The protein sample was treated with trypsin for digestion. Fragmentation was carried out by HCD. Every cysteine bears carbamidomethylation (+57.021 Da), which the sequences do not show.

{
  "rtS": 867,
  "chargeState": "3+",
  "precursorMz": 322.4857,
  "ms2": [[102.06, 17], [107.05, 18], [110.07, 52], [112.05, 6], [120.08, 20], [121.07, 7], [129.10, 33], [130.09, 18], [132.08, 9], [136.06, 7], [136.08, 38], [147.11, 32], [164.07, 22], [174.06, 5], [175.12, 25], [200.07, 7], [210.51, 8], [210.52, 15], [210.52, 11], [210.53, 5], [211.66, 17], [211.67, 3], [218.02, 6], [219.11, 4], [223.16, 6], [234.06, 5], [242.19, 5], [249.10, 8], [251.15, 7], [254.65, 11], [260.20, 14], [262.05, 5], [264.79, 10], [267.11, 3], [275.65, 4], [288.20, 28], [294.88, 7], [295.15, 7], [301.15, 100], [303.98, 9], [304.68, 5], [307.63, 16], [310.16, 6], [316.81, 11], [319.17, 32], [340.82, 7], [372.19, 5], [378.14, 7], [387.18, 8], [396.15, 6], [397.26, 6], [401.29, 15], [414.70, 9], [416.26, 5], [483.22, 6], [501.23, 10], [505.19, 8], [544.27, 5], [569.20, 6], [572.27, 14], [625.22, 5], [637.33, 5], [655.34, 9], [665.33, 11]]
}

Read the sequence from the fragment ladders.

Given a precursor m/z of 322.4857 and a charge of 3+, the neutral mass equals 964.435 Da.

y series, read from the C-terminus, starting from water plus a proton (19.018):
y1 147.11: +128.09 = K
y2 260.20: +113.09 = L/I
y3 397.26: +137.06 = H
y5 655.34: +258.08 = perhaps E + E
The gap from the last y ion to the whole peptide (MH+) is 310.10, which corresponds to a gap that could be M(+15.99) + Y

Together the steps give [310.10 Da][258.08 Da]HLK, with each open stretch written as its mass. Leu and Ile weigh the same, so both are written L.

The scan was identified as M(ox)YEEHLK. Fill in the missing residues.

310.10 = M(ox)Y (calculated 310.099)
258.08 = EE (calculated 258.085)
Total: 964.432 Da calculated, 964.435 Da from the precursor.

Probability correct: 99%
Fragment ions: 301.15 [precursor-CH4SO³⁺], 110.07 [imm. H], 136.08 [imm. Y], 129.10 [y1-H2O], 147.11 [y1], 319.17 [y5-H2O²⁺], 130.09 [y1-NH3], 102.06 [imm. E], 260.20 [y2], 254.65 [y4-H2O²⁺], 316.81 [precursor-NH3³⁺], 655.34 [y5], 505.19 [b4-CH4SO], 378.14 [EEH-H2O internal], 483.22 [precursor²⁺], 396.15 [EEH internal], 397.26 [y3], 637.33 [y5-H2O], 242.19 [y2-H2O]